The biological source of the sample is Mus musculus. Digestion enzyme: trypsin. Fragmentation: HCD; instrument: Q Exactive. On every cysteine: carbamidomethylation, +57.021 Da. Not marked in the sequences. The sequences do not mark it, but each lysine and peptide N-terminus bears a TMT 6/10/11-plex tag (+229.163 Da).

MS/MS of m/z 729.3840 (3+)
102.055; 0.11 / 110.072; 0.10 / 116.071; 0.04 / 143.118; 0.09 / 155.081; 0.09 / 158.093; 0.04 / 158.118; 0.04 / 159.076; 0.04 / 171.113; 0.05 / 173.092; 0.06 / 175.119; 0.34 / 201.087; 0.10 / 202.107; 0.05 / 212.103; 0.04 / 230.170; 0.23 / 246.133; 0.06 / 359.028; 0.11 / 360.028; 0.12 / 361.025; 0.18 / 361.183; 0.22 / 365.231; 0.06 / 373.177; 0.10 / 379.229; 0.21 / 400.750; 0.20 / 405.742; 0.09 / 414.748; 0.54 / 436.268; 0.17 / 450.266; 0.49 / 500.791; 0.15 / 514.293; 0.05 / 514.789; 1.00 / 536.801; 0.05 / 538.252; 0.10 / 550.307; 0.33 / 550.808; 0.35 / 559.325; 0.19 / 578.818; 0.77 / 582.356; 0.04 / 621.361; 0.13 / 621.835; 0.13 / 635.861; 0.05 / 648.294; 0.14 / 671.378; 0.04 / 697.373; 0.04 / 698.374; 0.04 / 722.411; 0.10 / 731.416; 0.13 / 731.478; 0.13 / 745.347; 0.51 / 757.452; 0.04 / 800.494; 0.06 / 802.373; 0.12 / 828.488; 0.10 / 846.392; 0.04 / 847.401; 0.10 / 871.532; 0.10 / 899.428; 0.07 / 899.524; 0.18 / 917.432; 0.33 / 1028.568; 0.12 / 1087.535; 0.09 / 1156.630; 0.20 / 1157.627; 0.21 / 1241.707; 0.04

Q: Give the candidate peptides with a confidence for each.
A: RAAAASAAEAGIATPGTEGER
How sure: very high

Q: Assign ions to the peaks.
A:
ion	m/z
immonium E	102.06
int. GI-CO	143.12
int. PG	155.08
y1-NH3	158.09
int. AS	159.08
int. GI	171.11
int. AT	173.09
y1	175.12
int. AE	201.09
tag ion	230.17
y3	361.18
y7++	373.18
b6++	379.23
b7-H2O++	405.74
b7++	414.75
b8++	450.27
b9++	514.79
b10++	550.31
b10++ M+1	550.81
b11++	578.82
b4-NH3	582.36
y6	648.29
y7	745.35
b6	757.45
a7	800.49
b7	828.49
y8	846.39
a8	871.53
y9-H2O	899.43
b8	899.52
y9	917.43
b9	1028.57
y11	1087.54
b11	1156.63
b11 M+1	1157.63

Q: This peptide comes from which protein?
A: Isoform Rpn10B of 26S proteasome non-ATPase regulatory subunit 4 (Psmd4, O35226-2), residues 237 to 257; the same sequence is also encoded elsewhere (other genes: 2).

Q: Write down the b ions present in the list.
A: b6, b7, b8, b9, b10 and b11.